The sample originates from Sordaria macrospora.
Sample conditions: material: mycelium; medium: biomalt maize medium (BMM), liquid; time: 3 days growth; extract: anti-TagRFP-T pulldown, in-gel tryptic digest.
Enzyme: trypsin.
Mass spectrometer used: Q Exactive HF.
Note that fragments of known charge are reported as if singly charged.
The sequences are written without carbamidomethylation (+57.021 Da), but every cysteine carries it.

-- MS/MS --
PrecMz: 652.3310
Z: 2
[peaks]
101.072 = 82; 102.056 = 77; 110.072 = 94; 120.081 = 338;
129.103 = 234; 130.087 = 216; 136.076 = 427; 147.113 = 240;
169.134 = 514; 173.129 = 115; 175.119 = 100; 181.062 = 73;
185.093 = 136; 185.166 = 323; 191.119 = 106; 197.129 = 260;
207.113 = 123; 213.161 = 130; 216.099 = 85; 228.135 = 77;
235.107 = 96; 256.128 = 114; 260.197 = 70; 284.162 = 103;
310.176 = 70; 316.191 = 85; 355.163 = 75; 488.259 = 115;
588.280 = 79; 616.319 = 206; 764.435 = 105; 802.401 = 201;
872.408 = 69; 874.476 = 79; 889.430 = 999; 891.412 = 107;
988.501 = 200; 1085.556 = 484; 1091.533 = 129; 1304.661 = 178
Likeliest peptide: FAPVSWQQNAR
Confidence in the match: secure
Chemical formula: C59H86N18O16
Matched intensity: 41%
Precursor neutral mass: 1302.647 Da
Order not fixed by the main ion series: F1-A2, Q8-A10
Ions assigned: {"immonium Q": 101.072, "immonium F": 120.081, "y1": 175.119, "a2": 191.119, "internal PVS": 284.162, "y4": 488.259, "y5": 616.319, "y6": 802.401, "y7-NH3": 872.408, "y7": 889.430, "y8": 988.501, "y9": 1085.556}